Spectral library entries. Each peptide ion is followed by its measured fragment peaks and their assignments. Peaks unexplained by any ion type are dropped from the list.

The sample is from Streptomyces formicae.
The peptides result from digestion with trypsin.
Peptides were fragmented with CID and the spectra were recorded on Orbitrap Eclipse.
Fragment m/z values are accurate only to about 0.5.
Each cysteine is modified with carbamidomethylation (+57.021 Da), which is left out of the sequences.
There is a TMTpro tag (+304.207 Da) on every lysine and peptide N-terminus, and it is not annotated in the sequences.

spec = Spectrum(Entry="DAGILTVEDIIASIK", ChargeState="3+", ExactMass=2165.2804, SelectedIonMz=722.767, ions=[
    (1331.69,2,"b10"),
    (1218.68,5,"b9"),
    (974.53,3,"b7"),
    (875.49,2,"b6"),
    (849.50,80,"b14-18^2+"),
    (835.59,4,"y5"),
    (801.97,19,"b13^2+"),
    (792.95,22,"b13-18^2+"),
    (774.47,3,"b5"),
    (758.41,34,"b12^2+"),
    (705.47,2,"y4-18 M+1"),
    (704.50,18,"y4-18"),
    (666.39,28,"b10^2+"),
    (661.40,3,"b4"),
    (652.36,7,"y3 M+1"),
    (651.43,17,"y3"),
    (609.89,17,"b9^2+"),
    (565.46,4,"y2 M+1"),
    (564.46,26,"y2"),
    (552.27,3,"b8^2+"),
    (487.78,7,"b7^2+"),
    (478.80,9,"b7-18^2+"),
    (452.28,8,"y1 M+1"),
    (451.29,100,"y1")
])
Match confidence: 0.99

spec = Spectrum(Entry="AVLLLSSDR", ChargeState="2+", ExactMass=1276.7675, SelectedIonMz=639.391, ions=[
    (1104.65,11,"b8 M+1"),
    (1103.74,80,"b8"),
    (902.59,30,"y8"),
    (901.56,14,"b6"),
    (814.59,38,"b5"),
    (803.52,16,"y7"),
    (701.56,39,"b4"),
    (683.48,10,"b4-18"),
    (630.34,100,"precursor-18^2+"),
    (588.48,27,"b3"),
    (577.27,10,"y5"),
    (571.44,8,"b3-17"),
    (475.24,14,"b2"),
    (447.24,13,"y4-17 or a2"),
    (376.26,22,"b1")
])
Match confidence: 0.99